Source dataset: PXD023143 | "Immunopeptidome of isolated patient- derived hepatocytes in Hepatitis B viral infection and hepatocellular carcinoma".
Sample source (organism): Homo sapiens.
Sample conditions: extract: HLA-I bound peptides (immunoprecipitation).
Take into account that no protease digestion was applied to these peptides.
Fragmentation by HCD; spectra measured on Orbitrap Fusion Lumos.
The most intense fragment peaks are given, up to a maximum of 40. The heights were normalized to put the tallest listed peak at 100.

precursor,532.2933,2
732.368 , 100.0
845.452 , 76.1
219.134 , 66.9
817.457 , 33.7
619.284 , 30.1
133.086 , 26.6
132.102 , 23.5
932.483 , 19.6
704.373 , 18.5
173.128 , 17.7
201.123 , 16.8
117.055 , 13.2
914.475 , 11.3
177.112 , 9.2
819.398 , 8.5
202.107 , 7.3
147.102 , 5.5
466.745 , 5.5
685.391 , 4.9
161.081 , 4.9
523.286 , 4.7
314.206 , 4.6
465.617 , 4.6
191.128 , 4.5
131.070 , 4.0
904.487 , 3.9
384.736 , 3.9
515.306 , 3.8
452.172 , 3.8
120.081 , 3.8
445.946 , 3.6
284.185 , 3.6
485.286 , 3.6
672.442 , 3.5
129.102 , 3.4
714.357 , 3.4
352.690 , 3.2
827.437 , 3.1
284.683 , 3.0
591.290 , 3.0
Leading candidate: ERDFALLSL
P(correct): 0.95
Runners-up: SDPRYILSL, probability 0.05
Different peptides fit this precursor.
Formula: C48H78N12O15; Calculated monoisotopic mass: 1062.5710 Da; Explained intensity: 75%; Bonds covered: 4 of 8; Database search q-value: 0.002; Residues whose order the peaks leave open: E1-A5
Peak labels, assuming the first:
732.368 , 100.0 "b6"
845.452 , 76.1 "b7"
219.134 , 66.9 "y2"
817.457 , 33.7 "a7"
619.284 , 30.1 "b5"
133.086 , 26.6 "?"
132.102 , 23.5 "y1"
932.483 , 19.6 "b8"
704.373 , 18.5 "a6"
173.128 , 17.7 "?"
201.123 , 16.8 "y2-H2O"
117.055 , 13.2 "?"
914.475 , 11.3 "b8-H2O"
177.112 , 9.2 "?"
819.398 , 8.5 "?"
202.107 , 7.3 "?"
147.102 , 5.5 "?"
466.745 , 5.5 "b8(2+)"
685.391 , 4.9 "?"
161.081 , 4.9 "?"
523.286 , 4.7 "p-H2O(2+)"
314.206 , 4.6 "y3-H2O"
465.617 , 4.6 "?"
191.128 , 4.5 "?"
131.070 , 4.0 "?"
904.487 , 3.9 "a8"
384.736 , 3.9 "?"
515.306 , 3.8 "?"
452.172 , 3.8 "?"
120.081 , 3.8 "F immonium"
445.946 , 3.6 "?"
284.185 , 3.6 "?"
485.286 , 3.6 "?"
672.442 , 3.5 "?"
129.102 , 3.4 "?"
714.357 , 3.4 "b6-H2O"
352.690 , 3.2 "?"
827.437 , 3.1 "b7-H2O"
284.683 , 3.0 "?"
591.290 , 3.0 "a5"